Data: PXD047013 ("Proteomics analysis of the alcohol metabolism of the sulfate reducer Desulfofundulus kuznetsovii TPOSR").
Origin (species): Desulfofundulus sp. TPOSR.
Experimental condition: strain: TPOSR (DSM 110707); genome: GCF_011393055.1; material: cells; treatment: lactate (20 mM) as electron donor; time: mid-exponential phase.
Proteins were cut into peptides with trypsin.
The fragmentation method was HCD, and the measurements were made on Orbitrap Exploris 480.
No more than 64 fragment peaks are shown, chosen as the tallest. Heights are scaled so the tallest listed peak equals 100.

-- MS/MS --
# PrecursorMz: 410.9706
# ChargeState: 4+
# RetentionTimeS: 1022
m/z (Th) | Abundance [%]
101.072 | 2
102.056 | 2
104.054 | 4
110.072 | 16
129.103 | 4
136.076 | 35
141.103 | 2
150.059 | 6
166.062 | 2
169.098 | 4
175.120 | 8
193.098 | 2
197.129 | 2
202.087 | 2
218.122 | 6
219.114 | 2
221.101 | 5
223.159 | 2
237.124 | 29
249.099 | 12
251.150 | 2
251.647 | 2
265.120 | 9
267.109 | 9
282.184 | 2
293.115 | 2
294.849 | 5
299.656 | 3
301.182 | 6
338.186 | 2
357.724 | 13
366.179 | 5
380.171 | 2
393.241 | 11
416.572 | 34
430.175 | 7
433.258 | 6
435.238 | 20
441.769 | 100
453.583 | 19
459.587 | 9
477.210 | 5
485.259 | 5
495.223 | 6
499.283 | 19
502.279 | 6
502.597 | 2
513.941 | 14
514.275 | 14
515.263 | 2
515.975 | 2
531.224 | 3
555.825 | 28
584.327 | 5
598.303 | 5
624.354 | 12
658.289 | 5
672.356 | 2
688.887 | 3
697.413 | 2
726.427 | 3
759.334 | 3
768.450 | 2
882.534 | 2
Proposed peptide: TYEHIDPALVGNRR
P(correct): 99%
PTMs: none
Bond coverage: 11 of 13
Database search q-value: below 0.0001
Order taken from the database: G11-R13
Peak labels: 441.769: y8(2+), 136.076: immonium Y, 416.572: y11(3+), 237.124: a2, 555.825: y10(2+), 499.283: y9(2+), 110.072: immonium H, 514.275: y13(3+)+i, 513.941: y13(3+), 357.724: y6(2+), 249.099: internal-EH-H2O, 624.354: y11(2+), 393.241: y7(2+), 267.109: internal-EH, 265.120: b2, 459.587: y12(3+), 175.120: y1, 430.175: internal-YEH, 433.258: y8-NH3(2+), 301.182: y5(2+), 495.223: internal-EHID, 366.179: internal-HID, 584.327: y5-NH3, 485.259: y4-NH3, 294.849: y8(3+), 169.098: internal-PA, 531.224: b4, 759.334: b6, 697.413: y6-NH3, 251.150: internal-HI, 380.171: b6(2+), 293.115: internal-YE, 102.056: immonium E, 882.534: y8, 141.103: internal-PA-CO, 768.450: y7-NH3, 223.159: internal-HI-CO, 282.184: internal-PAL, 251.647: y4(2+)